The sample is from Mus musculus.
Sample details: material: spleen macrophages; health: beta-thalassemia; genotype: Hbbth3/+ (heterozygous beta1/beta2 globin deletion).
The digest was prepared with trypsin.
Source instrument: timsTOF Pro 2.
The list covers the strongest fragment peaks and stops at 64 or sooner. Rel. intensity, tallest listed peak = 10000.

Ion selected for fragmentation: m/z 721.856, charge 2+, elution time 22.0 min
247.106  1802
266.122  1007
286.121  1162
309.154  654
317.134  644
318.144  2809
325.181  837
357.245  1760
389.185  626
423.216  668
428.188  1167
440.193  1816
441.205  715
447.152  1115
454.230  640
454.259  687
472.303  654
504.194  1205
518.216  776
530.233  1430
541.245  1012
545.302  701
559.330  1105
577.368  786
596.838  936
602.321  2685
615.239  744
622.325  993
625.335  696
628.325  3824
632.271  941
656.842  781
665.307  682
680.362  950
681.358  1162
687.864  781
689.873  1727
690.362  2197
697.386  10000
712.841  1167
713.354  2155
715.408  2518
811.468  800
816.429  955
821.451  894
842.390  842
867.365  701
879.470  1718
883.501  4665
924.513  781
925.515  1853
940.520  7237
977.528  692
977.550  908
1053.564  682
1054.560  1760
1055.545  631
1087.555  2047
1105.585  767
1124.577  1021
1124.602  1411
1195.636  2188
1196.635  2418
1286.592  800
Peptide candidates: {"VM[+15.9949]AAENIPENPLK via the M+1 peak": "probable"}
PTMs: oxidation on M2
Calculated monoisotopic mass: 1440.7283 Da
Bonds covered: 7 of 12
Taxon: Mus musculus
Order not fixed by the main ion series: V1-M2, P8-N10, P11-K13
Peak labels: 697.386 [y(6)]; 318.144 [b(3)]; 1196.635 [y(11) M+1]; 1195.636 [y(11)]; 925.515 [y(8) M+1]; 357.245 [y(3)]; 1054.560 [y(9) M+1]; 1124.602 [y(10)]; 681.358 [b(7)-CH4SO]; 680.362 [y(6)-NH3]; 632.271 [b(6)]; 924.513 [y(8)]; 615.239 [b(6)-NH3]; 454.259 [y(4)-NH3]; 1053.564 [y(9)]; 454.230 [b(5)-CH4SO]; 389.185 [b(4)]